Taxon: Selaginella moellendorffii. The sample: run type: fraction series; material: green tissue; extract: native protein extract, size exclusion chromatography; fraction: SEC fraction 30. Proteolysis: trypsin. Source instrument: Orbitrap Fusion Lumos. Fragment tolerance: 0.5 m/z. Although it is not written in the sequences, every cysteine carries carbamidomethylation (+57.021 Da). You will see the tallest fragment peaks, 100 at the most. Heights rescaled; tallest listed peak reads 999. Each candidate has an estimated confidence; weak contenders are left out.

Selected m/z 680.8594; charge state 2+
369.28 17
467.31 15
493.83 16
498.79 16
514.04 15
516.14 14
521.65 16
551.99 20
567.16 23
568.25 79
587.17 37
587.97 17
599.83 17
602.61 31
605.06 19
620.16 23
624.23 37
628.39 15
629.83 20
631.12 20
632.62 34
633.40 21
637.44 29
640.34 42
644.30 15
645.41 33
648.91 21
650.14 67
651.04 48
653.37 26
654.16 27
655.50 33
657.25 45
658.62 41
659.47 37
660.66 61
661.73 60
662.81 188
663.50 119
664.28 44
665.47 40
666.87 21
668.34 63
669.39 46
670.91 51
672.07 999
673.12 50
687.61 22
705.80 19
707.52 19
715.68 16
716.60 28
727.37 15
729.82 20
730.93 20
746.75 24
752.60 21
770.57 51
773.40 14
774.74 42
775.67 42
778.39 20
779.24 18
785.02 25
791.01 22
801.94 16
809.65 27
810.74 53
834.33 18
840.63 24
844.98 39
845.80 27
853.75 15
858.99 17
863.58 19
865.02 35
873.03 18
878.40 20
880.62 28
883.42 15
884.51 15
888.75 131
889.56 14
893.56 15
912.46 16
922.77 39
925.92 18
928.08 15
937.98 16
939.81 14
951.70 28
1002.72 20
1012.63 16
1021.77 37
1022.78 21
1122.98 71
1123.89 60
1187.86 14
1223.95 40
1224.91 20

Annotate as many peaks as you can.
y8+ = 922.77; y9+ +V = 1021.77; y11+ +TT = 1223.95; y7-H2O+ = 775.67; precursor-H2O++ = 672.07; y9+ isotope = 1022.78; y11+ isotope = 1224.91

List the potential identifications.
{"HTTVEFTGEVLK": "firm, 98%"}

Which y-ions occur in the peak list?
y8, y9 and y11.

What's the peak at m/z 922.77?
For m/z 922.77, the assignment is y8+: the last 8 residues (EFTGEVLK), charge 1+.